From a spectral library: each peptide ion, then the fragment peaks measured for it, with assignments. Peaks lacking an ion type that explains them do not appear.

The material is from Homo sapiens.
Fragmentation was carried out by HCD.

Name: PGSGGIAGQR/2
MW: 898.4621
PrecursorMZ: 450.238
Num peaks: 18
127.09 98 a2+
155.08 310 b2+
175.12 88 y1+
242.11 125 b3+
281.13 23 b4-H2O+
356.16 28 b5+
360.20 161 y3+
364.20 28 y8-H2O++
392.71 23 y9-H2O++
431.24 241 y4+
441.24 195 parent-H2O++
544.32 41 y5+
601.34 147 y6+
658.37 238 y7+
727.39 26 y8-H2O+
745.40 483 y8+
784.41 108 y9-H2O+
802.42 999 y9+
Conf.: 99%

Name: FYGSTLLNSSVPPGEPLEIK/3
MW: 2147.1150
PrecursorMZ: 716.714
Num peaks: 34
120.08 193 immonium F
129.10 96 y1-H2O+
130.09 54 y1-NH3+
136.08 129 immonium Y
147.11 97 y1+
183.15 22 int. PL-CO
197.13 17 int. VP
211.14 40 int. PL
228.13 57 int. LN
260.20 143 y2+
283.14 196 a2+
284.12 51 int. PGE
311.14 98 b2+
340.19 64 int. EPL
381.18 150 int. PPGE
441.75 233 y8++
490.28 956 y9++
599.38 184 y5+
623.30 87 int. PGEPLE
641.32 19 a6+
651.32 59 b6-H2O+
669.32 92 b6+
764.39 50 b7-H2O+
782.41 84 b7+
785.44 120 y7+
882.49 409 y8+
896.46 21 b8+
961.54 40 y9-H2O+
965.47 38 b9-H2O+
979.55 999 y9+
983.48 35 b9+
1052.51 72 b10-H2O+
1070.51 21 b10+
1151.58 21 b11-H2O+
Conf.: 99%

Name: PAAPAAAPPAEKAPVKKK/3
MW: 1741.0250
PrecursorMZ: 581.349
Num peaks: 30
129.10 328 y1-H2O+
130.09 42 y1-NH3+
141.10 310 a2+
147.11 109 y1+
169.10 999 b2+
212.14 53 a3+
214.12 29 int. AAA
240.13 933 b3+
257.20 32 y2-H2O+
275.21 138 y2+
311.17 345 int. AAPA
408.22 64 b5+
479.26 64 b6+
501.64 327 y15+++
523.28 38 int. PPAEK
550.30 166 b7+
587.86 56 y11-H2O++
596.87 859 y11++
599.42 119 y5+
632.39 124 y12++
667.91 155 y13++
670.46 53 y6+
703.43 191 y14++
742.95 35 y15-H2O++
743.45 39 y15-NH3++
751.95 956 y15++
787.48 268 y16++
822.99 64 y17++
1095.69 229 y10+
1192.74 494 y11+
Conf.: 99%